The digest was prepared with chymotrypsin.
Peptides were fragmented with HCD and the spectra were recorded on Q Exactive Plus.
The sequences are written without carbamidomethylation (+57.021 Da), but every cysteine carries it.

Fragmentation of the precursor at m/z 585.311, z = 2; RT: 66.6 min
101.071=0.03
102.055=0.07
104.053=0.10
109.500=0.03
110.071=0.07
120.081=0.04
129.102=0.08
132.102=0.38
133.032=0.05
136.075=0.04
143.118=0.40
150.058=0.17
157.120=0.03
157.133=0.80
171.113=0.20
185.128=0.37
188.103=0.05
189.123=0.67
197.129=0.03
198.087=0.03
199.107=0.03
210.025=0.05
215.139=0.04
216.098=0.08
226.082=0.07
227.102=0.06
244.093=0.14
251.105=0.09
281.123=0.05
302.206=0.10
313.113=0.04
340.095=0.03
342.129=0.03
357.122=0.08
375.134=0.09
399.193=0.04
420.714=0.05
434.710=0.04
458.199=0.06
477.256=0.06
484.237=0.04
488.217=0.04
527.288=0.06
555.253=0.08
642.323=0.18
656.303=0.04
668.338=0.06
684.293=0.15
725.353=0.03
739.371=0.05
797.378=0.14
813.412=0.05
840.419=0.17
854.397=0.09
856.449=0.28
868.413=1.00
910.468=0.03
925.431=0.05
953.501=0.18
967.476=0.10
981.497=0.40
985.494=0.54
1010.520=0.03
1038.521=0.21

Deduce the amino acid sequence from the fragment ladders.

Since the precursor at m/z 585.311 has charge 2+, its neutral mass is 1168.607 Da.

Series: y; read from: C-terminus; start: water plus a proton (19.018):
y1 132.102: +113.084 = L/I
y2 189.123: +57.021 = G
y3 302.206: +113.083 = L/I
y ion 856.449: +554.243 = a stretch that the mass alone does not identify
y ion 985.494: +129.045 = E
Remainder from the last y ion to MH+: 184.12 = tentatively A + L/I, order unknown

b ions read from the N-terminal end; the starting point is a proton (1.007):
b2 185.128: +184.121 = tentatively A + L/I, order unknown
b ion 527.288: +342.160 = a stretch that the mass alone does not identify
b ion 642.323: +115.035 = D
b ion 739.371: +97.048 = P
b ion 868.413: +129.042 = E
b ion 981.497: +113.084 = L/I
b ion 1038.521: +57.024 = G
Between the last b ion and the whole peptide (MH+ - H2O): 113.08 = L/I

b 527.288 plus y 856.449 differs from the neutral mass plus two protons by 213.11 = tentatively G + R, or N + V, order unknown

That gives <gap 184.121>E<gap 213.11>DPELGL; these steps do not settle the rest. Mass does not tell L from I, so L stands for either.

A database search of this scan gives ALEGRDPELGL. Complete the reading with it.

AL weighs 184.121, for the gap of 184.121.
GR weighs 213.123, for the gap of 213.11.
The whole peptide comes to 1168.609 Da, against 1168.607 measured.

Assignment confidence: 0.99
Assigned peaks: 132.102 -> y(1), 189.123 -> y(2), 302.206 -> y(3), 856.449 -> y(8), 985.494 -> y(9), 185.128 -> b(2), 527.288 -> b(5), 642.323 -> b(6), 739.371 -> b(7), 868.413 -> b(8), 434.710 -> b(8)++, 981.497 -> b(9), 1038.521 -> b(10), 171.113 -> y(2)-H2O, 967.476 -> y(9)-H2O, 157.133 -> a(2), 840.419 -> a(8), 953.501 -> a(9), 1010.520 -> a(10), 199.107 -> internal-PE-CO, 227.102 -> internal-PE, 342.129 -> internal-DPE, 458.199 -> internal-EGRD, 102.055 -> immonium E